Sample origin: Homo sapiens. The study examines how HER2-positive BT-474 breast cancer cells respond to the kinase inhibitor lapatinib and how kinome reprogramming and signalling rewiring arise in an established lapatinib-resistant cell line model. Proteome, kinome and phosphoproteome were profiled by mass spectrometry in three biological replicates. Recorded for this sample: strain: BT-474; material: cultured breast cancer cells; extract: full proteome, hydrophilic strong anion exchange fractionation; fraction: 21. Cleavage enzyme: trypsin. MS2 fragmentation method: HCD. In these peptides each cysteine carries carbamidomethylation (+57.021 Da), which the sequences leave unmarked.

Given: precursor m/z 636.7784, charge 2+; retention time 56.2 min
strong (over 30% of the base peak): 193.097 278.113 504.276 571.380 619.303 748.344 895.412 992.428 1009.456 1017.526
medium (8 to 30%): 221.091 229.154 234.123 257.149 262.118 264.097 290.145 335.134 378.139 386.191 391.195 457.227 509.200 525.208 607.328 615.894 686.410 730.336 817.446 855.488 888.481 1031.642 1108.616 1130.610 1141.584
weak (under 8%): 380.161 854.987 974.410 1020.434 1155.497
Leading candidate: [Carbamyl]-GYNFEDLTDR
Certainty: 99%
Chemical formula: C54H77N15O21 | Monoisotopic mass: 1271.5418 Da | Precursor mass error: +0.3 ppm | Share of listed intensity explained: 57% | Bonds covered: 7 of 9 | Protein: WD repeat-containing protein 26 (WDR26, Q9H7D7) | Position in protein: 511-520 | Neutral mass: 1271.542 Da
Ions assigned: int. NF-CO (234.12), int. NF (262.12), b2 (264.10), int. YN (278.11), y2 (290.15), b3 (378.14), y3 (391.20), y4 (504.28), b4 (525.21), y5 (619.30), y6-H2O (730.34), y6 (748.34), y7 (895.41), y8-NH3 (992.43), y8 (1009.46), y9-NH3 (1155.50)